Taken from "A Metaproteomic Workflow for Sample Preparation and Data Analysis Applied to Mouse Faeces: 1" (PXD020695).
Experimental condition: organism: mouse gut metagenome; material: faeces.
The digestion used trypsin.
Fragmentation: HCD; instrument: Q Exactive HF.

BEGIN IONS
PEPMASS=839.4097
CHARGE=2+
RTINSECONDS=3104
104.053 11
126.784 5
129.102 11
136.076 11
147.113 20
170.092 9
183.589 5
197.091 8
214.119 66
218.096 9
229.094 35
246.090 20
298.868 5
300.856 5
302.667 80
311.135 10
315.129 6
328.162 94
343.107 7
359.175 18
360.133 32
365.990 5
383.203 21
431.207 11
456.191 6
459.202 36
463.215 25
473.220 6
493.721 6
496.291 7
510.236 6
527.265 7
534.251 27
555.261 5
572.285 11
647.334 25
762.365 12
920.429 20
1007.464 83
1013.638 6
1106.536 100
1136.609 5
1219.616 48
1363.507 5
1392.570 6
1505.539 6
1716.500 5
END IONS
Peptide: VNNMIVSSADLANSDK
Reliability: 0.99
Precursor mass error: +0.5 ppm
Explained intensity: 77%
Bond coverage: 11 of 15
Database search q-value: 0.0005
Assigned peaks: 147.113 y1, 463.215 y4, 534.251 y5, 647.334 y6, 762.365 y7, 920.429 y9, 1007.464 y10, 1106.536 y11, 1219.616 y12, 214.119 b2, 328.162 b3, 459.202 b4, 572.285 b5, 129.102 y1-H2O, 197.091 b2-NH3, 311.135 b3-NH3, 555.261 b5-NH3, 431.207 a4, 218.096 int. NM-CO, 229.094 int. NN, 246.090 int. NM, 359.175 int. NMI, 360.133 int. NNM, 473.220 int. NNMI, 104.053 immonium M